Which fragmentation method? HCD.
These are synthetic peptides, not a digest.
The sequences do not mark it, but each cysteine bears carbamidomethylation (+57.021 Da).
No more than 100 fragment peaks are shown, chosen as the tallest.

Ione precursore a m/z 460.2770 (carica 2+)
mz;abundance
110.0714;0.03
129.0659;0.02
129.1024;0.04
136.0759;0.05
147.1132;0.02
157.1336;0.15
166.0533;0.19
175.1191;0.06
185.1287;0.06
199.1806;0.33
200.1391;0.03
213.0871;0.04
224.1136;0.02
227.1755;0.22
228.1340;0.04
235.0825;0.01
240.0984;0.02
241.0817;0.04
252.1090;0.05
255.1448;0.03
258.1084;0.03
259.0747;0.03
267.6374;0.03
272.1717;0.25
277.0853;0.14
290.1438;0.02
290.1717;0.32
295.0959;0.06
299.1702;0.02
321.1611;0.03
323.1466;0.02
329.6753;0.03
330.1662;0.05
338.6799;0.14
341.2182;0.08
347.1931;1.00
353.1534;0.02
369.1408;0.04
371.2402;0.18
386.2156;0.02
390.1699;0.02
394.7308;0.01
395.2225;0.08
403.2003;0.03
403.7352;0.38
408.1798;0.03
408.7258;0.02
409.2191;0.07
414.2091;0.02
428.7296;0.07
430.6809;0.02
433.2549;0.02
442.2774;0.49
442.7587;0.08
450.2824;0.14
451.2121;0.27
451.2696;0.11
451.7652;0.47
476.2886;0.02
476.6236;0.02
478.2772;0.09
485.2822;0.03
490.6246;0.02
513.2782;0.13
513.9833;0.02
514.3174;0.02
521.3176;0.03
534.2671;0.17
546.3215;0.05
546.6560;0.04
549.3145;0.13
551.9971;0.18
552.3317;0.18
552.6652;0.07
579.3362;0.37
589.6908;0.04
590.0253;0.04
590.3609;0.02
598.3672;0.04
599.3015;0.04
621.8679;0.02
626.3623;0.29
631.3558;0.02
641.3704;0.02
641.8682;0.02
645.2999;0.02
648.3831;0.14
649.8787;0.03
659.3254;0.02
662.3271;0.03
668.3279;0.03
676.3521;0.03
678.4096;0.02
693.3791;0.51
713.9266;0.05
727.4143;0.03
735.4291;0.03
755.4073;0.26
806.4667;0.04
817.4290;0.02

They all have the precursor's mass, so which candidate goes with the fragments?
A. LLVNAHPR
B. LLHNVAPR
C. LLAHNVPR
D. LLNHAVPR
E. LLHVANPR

LLNHAVPR, candidate D. The counts of b and y ions that match are 8 for A, 10 for B, 11 for C, 15 for D and 9 for E.

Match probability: 99%
Marked peaks: 110.07 (imm(H)), 175.12 (y1), 199.18 (a2), 200.14 (int(LN-28)), 224.11 (int(NH-28)), 227.18 (b2), 228.13 (int(LN)), 252.11 (int(NH)), 255.14 (y2-17), 272.17 (y2), 290.17 (y5^2+), 323.15 (int(NHA)), 338.68 (y6-17^2+), 341.22 (b3), 347.19 (y6^2+), 371.24 (y3), 395.22 (y7-17^2+), 403.74 (y7^2+), 442.28 (y4), 450.28 (a4), 451.27 (parent-18^2+), 451.77 (parent-17^2+), 478.28 (b4), 521.32 (a5), 549.31 (b5), 579.34 (y5), 631.36 (b6-17), 648.38 (b6), 676.35 (y6-17), 693.38 (y6), 806.47 (y7)